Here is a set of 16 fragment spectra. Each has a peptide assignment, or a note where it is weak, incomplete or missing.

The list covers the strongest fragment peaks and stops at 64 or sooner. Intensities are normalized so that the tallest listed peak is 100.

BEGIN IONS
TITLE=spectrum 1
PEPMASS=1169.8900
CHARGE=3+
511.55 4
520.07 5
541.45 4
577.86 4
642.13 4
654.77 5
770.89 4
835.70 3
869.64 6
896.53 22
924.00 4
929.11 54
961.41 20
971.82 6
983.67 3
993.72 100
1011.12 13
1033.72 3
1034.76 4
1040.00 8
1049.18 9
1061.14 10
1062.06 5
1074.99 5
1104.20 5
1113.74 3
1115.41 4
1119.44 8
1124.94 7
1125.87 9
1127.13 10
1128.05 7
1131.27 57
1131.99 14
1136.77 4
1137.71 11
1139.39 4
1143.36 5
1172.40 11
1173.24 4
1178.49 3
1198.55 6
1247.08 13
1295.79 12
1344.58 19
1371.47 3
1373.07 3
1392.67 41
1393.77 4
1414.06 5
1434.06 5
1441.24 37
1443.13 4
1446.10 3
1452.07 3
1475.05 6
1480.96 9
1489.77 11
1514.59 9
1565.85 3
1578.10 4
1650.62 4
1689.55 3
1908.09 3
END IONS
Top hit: STSSS(ph)PPPPPPSSSLPQQEQEQDQ(deam)QQLPLRR [25%] or S(ph)TSSSPPPPPPSSSLPQQEQEQDQ(deam)QQLPLRR [15%] or STSS(ph)SPPPPPPSSSLPQQEQEQDQQQ(deam)LPLRR [15%] or STSS(ph)SPPPPPPSSSLPQQEQEQDQQ(deam)QLPLRR [15%]
These differ only in where the modification sits.
Explained peaks (top candidate):
y4: 541.45
y9(2+): 577.86
y20(2+): 1198.55
y21(2+): 1247.08
y22(2+): 1295.79
y23(2+): 1344.58
y23(3+): 896.53
y24(2+): 1392.67
y24(3+): 929.11
y25(2+): 1441.24
y25(3+): 961.41
y26(2+): 1489.77
y26(3+): 993.72
b20(2+): 1049.18
b21(2+): 1113.74
y26-H2O(2+): 1480.96
b20-H2O(2+): 1040.00

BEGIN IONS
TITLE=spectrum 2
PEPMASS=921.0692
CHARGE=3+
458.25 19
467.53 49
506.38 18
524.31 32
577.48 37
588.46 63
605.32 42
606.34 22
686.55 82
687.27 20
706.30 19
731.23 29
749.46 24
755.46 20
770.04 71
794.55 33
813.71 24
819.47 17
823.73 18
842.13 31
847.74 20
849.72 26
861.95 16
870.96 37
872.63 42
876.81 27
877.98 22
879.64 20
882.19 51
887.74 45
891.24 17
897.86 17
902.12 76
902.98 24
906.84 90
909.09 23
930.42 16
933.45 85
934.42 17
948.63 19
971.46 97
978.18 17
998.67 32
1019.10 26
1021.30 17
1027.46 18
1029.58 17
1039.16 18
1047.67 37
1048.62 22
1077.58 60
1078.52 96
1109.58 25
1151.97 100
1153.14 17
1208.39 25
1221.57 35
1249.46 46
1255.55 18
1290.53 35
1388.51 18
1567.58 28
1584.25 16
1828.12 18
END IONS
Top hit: not identified

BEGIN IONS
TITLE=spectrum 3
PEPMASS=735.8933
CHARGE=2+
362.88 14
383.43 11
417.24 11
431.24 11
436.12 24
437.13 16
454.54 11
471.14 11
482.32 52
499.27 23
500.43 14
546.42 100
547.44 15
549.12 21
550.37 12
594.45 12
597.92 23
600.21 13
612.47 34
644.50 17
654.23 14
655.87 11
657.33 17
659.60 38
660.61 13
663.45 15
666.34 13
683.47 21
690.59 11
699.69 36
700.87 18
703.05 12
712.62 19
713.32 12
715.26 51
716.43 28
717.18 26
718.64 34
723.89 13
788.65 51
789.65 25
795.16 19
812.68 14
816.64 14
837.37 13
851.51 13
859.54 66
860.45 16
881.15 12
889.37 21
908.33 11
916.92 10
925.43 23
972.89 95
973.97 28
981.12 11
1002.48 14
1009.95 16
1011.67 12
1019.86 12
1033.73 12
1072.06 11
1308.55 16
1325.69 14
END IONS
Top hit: N(deam)GNLVLAELN(deam)GQVK [55%] or NGN(deam)LVLAELN(deam)GQVK [40%]
These differ only in where the modification sits.
Species: Arabidopsis thaliana
Explained peaks (top candidate):
y4: 431.24
y5: 546.42
y6: 659.60
y7: 788.65
y8: 859.54
y9: 972.89
b5: 499.27
b6: 612.47
b7: 683.47
b8: 812.68
b9: 925.43
b5-NH3: 482.32
b6-H2O: 594.45
y5+i: 547.44
y6+i: 660.61
y7+i: 789.65
y8+i: 860.45
y9+i: 973.97

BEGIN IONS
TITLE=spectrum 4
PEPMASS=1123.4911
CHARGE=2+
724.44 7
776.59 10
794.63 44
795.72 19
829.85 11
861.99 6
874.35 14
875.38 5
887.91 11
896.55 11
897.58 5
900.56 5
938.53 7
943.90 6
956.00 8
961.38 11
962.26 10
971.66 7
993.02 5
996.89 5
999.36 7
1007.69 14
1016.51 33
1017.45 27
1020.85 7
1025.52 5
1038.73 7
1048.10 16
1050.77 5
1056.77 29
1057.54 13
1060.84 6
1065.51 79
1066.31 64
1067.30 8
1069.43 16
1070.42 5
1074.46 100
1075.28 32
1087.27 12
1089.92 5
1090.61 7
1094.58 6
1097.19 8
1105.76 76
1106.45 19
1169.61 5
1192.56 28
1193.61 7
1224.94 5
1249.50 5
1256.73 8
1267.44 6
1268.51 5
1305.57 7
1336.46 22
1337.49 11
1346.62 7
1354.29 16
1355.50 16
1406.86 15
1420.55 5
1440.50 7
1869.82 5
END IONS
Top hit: no peptide assigned

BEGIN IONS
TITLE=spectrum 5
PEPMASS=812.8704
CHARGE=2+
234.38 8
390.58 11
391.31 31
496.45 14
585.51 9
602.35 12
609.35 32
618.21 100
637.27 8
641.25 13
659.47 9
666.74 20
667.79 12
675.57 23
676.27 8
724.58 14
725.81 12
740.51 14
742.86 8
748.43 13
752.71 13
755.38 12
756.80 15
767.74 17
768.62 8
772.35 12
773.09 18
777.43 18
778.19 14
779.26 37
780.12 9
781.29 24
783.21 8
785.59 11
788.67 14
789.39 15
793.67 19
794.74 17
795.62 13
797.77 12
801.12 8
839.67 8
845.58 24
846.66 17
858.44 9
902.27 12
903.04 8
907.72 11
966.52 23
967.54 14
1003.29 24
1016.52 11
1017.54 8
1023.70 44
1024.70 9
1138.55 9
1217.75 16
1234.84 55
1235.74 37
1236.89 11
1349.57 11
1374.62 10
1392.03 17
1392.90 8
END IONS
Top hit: NC(cam)DPN(deam)GPLM(ox)LYVSK [95%] or N(deam)C(cam)DPNGPLM(ox)LYVSK [5%]
These differ only in where the modification sits.
Species: Arabidopsis thaliana
Explained peaks (top candidate):
y2: 234.38
y4: 496.45
y5: 609.35
y8: 966.52
y9: 1023.70
y10: 1138.55
y11: 1235.74
y11(2+): 618.21
y12(2+): 676.27
b5: 602.35
b6: 659.47
b9: 1016.52
y11-H2O: 1217.75
b6-H2O: 641.25
b12-NH3: 1374.62
y8+i: 967.54
b9+i: 1017.54
y9+i: 1024.70
y11+i: 1236.89

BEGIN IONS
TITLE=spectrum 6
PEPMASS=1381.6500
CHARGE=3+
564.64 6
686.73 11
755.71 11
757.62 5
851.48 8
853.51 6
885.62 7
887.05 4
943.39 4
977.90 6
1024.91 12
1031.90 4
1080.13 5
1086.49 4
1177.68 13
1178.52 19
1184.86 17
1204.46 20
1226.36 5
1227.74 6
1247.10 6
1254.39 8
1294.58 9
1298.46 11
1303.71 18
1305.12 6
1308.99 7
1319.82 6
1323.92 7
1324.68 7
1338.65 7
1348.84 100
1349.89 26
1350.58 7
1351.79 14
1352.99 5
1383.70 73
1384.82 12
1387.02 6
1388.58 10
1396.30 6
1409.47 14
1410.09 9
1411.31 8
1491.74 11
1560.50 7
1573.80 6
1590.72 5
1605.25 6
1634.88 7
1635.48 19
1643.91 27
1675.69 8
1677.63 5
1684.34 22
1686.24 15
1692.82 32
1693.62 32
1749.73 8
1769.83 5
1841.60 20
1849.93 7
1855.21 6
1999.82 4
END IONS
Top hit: not identified

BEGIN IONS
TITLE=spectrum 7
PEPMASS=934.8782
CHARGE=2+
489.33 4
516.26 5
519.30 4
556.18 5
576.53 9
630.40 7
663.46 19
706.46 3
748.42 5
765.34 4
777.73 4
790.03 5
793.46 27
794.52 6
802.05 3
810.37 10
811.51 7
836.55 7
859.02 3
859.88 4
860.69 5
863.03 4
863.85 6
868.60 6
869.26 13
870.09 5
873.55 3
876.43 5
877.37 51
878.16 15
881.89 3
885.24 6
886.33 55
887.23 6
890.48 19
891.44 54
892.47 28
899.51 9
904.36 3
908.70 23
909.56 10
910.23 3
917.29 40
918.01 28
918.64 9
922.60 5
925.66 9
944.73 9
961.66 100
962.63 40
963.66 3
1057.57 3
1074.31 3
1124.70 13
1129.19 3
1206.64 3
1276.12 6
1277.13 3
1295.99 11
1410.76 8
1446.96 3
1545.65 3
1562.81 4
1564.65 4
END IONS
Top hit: QYS(ph)N(deam)GNYPSNSSSLNR [80%] or QYS(ph)NGN(deam)YPSNSSSLNR [10%]
These differ only in where the modification sits.
Species: Arabidopsis thaliana
Explained peaks (top candidate):
y4: 489.33
y5: 576.53
y6: 663.46
y9: 961.66
y10: 1124.70
y13: 1410.76
b10: 1206.64
b7-H3PO4: 810.37
b7-H2O: 890.48
b7-NH3: 891.44
b14-H2O: 1562.81
precursor-H3PO4(2+): 886.33
b7-H3PO4+i: 811.51
b7-NH3+i: 892.47
y9+i: 962.63

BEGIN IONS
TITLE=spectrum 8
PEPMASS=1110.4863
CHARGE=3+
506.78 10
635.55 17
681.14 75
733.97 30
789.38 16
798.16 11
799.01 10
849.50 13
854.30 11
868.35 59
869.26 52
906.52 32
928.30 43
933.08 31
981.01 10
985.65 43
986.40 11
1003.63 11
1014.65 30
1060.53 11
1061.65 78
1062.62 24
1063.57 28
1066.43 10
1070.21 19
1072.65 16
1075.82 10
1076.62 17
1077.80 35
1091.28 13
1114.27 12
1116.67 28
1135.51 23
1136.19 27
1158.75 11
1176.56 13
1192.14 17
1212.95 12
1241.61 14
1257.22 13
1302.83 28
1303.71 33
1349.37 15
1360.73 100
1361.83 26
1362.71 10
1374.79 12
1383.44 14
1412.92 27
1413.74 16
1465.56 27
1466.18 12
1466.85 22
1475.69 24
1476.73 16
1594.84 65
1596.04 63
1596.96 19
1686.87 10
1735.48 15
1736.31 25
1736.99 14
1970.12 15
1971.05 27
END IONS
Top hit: N(deam)GQIGIAHNPLWYEPYDPSDPDDVEGC(cam)NR [55%] or NGQIGIAHN(deam)PLWYEPYDPSDPDDVEGC(cam)NR [25%] or NGQ(deam)IGIAHNPLWYEPYDPSDPDDVEGC(cam)NR [15%]
These differ only in where the modification sits.
Species: Arabidopsis thaliana
Explained peaks (top candidate):
y5: 635.55
y7: 849.50
y9: 1061.65
y10: 1176.56
y12: 1360.73
y12(2+): 681.14
y13: 1475.69
y15(2+): 868.35
y16(2+): 933.08
y17(2+): 1014.65
y20(2+): 1212.95
b9: 906.52
b10: 1003.63
b11: 1116.67
b12: 1302.83
b14: 1594.84
b14(2+): 798.16
b16(2+): 928.30
b17: 1970.12
b17(2+): 985.65
b19(2+): 1077.80
b20(2+): 1135.51
b25(2+): 1412.92
y9+i: 1062.62
y12+i: 1361.83
y13+i: 1476.73
b14+i: 1596.04

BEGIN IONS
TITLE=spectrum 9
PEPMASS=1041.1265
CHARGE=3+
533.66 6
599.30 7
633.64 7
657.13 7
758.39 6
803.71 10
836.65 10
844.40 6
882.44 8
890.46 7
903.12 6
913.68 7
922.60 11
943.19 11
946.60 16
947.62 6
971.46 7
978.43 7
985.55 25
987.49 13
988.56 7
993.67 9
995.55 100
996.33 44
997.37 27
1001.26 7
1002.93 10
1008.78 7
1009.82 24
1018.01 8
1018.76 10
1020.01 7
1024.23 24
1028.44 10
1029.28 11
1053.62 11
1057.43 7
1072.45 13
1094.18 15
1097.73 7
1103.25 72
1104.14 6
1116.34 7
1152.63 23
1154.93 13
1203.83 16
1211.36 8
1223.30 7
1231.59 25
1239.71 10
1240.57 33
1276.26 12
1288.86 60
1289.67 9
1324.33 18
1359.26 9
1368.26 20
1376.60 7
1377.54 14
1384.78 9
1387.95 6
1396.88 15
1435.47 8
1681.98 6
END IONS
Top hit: NGASGSAN(deam)GTVSQPSAQGSFTELPSHN(deam)PS(ph)PR [40%] or NGASGSANGTVSQPSAQGSFTELPSHN(deam)PS(ph)PR with an M+1 precursor [25%] or N(deam)GASGSANGTVSQPSAQGSFTELPSHN(deam)PS(ph)PR [10%] or NGASGSAN(deam)GTVSQPSAQ(deam)GSFTELPSHNPS(ph)PR [5%]
Explained peaks (top candidate):
y18(2+): 995.55
y20(2+): 1103.25
y21(2+): 1152.63
y23(2+): 1231.59
y24(2+): 1288.86
y26(2+): 1368.26
y27(2+): 1396.88
b17(2+): 758.39
b22(2+): 1018.76
y20-H2O(2+): 1094.18
y24-H3PO4(2+): 1240.57
y26-H2O(2+): 1359.26
b29-H3PO4(2+): 1376.60
y9-H3PO4 or b12-NH3: 987.49

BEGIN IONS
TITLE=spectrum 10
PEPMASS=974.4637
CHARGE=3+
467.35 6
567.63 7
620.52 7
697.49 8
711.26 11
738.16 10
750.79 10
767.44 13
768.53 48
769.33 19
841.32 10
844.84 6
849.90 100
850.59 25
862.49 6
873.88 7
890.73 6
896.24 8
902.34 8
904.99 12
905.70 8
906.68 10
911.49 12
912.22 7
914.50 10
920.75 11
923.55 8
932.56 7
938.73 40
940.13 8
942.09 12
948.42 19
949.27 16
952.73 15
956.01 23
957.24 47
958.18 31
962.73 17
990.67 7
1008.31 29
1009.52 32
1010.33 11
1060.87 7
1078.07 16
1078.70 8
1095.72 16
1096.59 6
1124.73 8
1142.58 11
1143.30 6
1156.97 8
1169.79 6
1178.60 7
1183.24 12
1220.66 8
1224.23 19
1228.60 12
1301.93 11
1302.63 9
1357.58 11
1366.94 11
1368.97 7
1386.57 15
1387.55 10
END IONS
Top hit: (ac)-M(ox)EFTAEQLSQYN(deam)GTDESKPIYVAIK [85%]
Species: Arabidopsis thaliana
Explained peaks:
y13(2+): 711.26
y14(2+): 768.53
y15(2+): 849.90
y17(2+): 957.24
y19(2+): 1078.07
y20(2+): 1142.58
y22(2+): 1228.60
y23(2+): 1302.63
y24(2+): 1366.94
b6: 767.44
b8: 1008.31
b9: 1095.72
b11: 1386.57
b16(2+): 952.73
b9+i: 1096.59
b11+i: 1387.55

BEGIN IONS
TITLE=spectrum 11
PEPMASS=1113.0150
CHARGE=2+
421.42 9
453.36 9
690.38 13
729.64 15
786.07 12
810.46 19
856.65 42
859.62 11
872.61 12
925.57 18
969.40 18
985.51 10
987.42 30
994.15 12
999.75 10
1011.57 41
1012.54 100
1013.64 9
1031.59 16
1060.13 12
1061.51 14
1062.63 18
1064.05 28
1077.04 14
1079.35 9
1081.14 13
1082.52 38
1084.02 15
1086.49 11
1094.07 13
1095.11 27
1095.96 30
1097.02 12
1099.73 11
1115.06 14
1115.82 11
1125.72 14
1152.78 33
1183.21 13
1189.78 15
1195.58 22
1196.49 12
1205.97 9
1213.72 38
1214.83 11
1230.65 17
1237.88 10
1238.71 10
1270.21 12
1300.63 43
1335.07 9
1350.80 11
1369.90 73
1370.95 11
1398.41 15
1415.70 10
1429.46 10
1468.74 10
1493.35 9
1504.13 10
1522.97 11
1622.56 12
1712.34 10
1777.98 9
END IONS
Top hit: not identified

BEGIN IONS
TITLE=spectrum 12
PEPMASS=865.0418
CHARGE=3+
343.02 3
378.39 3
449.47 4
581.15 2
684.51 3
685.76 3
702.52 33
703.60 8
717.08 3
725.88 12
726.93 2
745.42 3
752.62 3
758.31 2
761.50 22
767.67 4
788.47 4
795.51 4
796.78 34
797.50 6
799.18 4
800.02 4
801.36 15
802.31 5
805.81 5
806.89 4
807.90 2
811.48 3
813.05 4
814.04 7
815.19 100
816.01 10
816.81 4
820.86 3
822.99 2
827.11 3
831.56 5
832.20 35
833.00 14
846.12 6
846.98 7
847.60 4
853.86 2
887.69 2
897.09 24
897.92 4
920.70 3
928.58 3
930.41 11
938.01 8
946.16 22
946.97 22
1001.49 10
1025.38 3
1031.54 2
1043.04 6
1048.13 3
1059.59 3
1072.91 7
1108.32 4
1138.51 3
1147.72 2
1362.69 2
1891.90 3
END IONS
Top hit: no peptide assigned

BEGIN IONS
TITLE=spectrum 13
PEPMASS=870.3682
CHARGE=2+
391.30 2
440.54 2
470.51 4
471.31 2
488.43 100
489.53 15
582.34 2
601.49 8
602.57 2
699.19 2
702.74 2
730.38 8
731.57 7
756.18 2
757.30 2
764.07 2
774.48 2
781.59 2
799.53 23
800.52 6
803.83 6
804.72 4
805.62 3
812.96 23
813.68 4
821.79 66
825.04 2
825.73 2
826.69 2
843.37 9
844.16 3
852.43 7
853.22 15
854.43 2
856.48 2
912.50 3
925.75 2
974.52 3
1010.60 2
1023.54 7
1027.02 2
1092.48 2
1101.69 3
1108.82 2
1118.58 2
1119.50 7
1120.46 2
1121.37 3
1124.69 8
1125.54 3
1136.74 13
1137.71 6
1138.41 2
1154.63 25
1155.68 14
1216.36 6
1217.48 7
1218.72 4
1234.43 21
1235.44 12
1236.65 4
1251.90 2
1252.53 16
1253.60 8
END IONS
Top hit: NGNSNQ(deam)TGS(ph)PTLPSER [98%]
Species: Arabidopsis thaliana
Explained peaks:
y3: 391.30
y4: 488.43
y5: 601.49
y7: 799.53
y9: 1023.54
y10: 1124.69
y11: 1253.60
b12: 1252.53
b8-NH3: 757.30
b9-H3PO4: 843.37
b12-H3PO4: 1154.63
b12-H2O: 1234.43
precursor-H3PO4(2+): 821.79
y4+i: 489.53
y5+i: 602.57
y7+i: 800.52
y10+i: 1125.54
b12-H2O+i: 1235.44

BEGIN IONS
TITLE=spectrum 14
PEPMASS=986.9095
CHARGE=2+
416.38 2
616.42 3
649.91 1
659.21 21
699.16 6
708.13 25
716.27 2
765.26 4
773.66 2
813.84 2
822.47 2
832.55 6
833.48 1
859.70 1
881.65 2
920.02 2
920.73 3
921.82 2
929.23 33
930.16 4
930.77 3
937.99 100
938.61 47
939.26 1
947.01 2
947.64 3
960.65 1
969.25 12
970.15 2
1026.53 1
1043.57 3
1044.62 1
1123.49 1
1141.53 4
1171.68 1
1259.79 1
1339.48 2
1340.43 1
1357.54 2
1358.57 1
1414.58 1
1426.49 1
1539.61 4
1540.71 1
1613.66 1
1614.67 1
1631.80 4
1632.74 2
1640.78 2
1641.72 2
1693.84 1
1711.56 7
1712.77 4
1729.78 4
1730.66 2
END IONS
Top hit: (ac)-ASENN(deam)GS(ph)RSDSESITAPK [75%] or (ac)-ASENN(deam)GSRS(ph)DSESITAPK [20%]
These differ only in where the modification sits.
Species: Arabidopsis thaliana
Explained peaks (top candidate):
y4: 416.38
y8: 832.55
y9: 947.64
y13(2+): 708.13
y15(2+): 822.47
b10: 1141.53
b12: 1357.54
b16: 1729.78
y13-H3PO4(2+): 659.21
y13-H2O(2+): 699.16
y15-H3PO4(2+): 773.66
b7-H2O: 765.26
b10-H3PO4: 1043.57
b12-H2O: 1339.48
b14-H2O: 1539.61
b15-H2O: 1640.78
b16-H3PO4: 1631.80
b16-H2O: 1711.56
precursor-H3PO4(2+): 937.99
y8+i: 833.48
b10-H3PO4+i: 1044.62
b12-H2O+i: 1340.43
b12+i: 1358.57
b16-H3PO4+i: 1632.74
b16+i: 1730.66

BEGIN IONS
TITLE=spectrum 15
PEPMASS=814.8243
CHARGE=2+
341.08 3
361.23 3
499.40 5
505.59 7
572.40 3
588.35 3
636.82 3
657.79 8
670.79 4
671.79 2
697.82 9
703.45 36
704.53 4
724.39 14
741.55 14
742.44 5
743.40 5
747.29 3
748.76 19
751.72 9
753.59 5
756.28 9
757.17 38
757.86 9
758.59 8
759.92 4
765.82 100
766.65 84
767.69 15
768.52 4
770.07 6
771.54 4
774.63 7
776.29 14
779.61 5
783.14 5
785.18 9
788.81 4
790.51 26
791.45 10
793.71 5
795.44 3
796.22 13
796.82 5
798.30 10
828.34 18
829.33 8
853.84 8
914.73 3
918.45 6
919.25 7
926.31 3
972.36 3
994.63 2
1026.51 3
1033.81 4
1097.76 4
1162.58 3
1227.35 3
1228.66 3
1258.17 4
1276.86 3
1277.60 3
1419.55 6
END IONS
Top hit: AS(ph)LDEN(deam)QSPTSGGER [60%] or AS(ph)LDENQ(deam)SPTSGGER [35%]
These differ only in where the modification sits.
Explained peaks (top candidate):
y3: 361.23
y7: 703.45
y8: 790.51
y9: 918.45
y11: 1162.58
y12: 1277.60
y14(2+): 779.61
b8: 926.31
y6-H2O: 588.35
b7-H3PO4: 741.55
b8-H3PO4: 828.34
b10-H3PO4: 1026.51
precursor-H3PO4(2+): 765.82
y7+i: 704.53
b7-H3PO4+i: 742.44
y8+i: 791.45
b8-H3PO4+i: 829.33

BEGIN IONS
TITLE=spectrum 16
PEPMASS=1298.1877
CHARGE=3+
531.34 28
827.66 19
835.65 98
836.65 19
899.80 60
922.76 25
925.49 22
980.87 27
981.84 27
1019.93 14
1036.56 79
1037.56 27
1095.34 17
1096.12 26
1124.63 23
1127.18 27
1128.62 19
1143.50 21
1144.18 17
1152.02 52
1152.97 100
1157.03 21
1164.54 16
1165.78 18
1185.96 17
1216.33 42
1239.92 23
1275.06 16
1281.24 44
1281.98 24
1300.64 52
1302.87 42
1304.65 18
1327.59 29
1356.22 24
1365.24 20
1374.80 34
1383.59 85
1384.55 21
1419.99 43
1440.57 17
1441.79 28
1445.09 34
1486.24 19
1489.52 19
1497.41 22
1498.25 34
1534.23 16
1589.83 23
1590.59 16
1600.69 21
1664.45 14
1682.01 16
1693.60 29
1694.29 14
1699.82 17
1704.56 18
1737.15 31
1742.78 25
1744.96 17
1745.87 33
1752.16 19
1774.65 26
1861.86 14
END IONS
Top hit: unidentified

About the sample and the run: Taxonomy: Arabidopsis thaliana. Data acquired on LTQ Orbitrap. MS2 resolution: low (0.5 m/z tolerance).